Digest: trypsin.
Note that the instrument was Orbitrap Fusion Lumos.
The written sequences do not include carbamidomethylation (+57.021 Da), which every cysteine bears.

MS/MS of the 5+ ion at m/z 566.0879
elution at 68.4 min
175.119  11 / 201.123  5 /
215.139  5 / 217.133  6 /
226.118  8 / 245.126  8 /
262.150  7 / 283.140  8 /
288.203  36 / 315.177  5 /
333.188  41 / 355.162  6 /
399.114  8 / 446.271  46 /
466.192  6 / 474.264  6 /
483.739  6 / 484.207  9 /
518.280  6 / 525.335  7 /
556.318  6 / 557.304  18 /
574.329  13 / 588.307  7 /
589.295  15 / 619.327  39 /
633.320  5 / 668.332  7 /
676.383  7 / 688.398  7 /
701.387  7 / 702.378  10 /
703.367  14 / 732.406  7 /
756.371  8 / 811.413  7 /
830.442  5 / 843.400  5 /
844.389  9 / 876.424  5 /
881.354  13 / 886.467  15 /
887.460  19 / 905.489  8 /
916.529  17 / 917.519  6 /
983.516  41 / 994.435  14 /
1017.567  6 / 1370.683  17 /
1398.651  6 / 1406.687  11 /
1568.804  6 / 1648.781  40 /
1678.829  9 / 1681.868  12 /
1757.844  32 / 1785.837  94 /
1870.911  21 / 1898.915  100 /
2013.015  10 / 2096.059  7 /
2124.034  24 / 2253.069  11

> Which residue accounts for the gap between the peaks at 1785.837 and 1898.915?
Spacing 113.078 -> leucine or isoleucine (L/I), residue mass 113.084.

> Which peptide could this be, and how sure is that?
GCGPEKDHLYLQLHHLPQEQLASR
Chance of being right: 99%

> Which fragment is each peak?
{"175.12": "y1", "262.15": "y2", "333.19": "y3", "446.27": "y4", "574.33": "y5", "703.37": "y6", "557.30": "y14^3", "881.35": "b8", "994.44": "b9", "1398.65": "b12", "756.37": "b13^2", "1648.78": "b14", "1785.84": "b15", "1898.92": "b16", "2124.03": "b18", "2253.07": "b19", "245.13": "y2-NH3", "315.18": "y3-H2O", "556.32": "y5-H2O", "1757.84": "a15", "226.12": "internal PQ", "355.16": "internal PQE"}

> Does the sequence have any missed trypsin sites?
The enzyme failed to cut after K6, giving a count of 1.

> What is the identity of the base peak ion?
m/z: 1898.915 | Ion: b16 | Description: the first 16 residues (GCGPEKDHLYLQLHHL), charge 1+

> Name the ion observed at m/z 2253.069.
m/z 2253.069 is b19: the first 19 residues (GCGPEKDHLYLQLHHLPQE), charge 1+.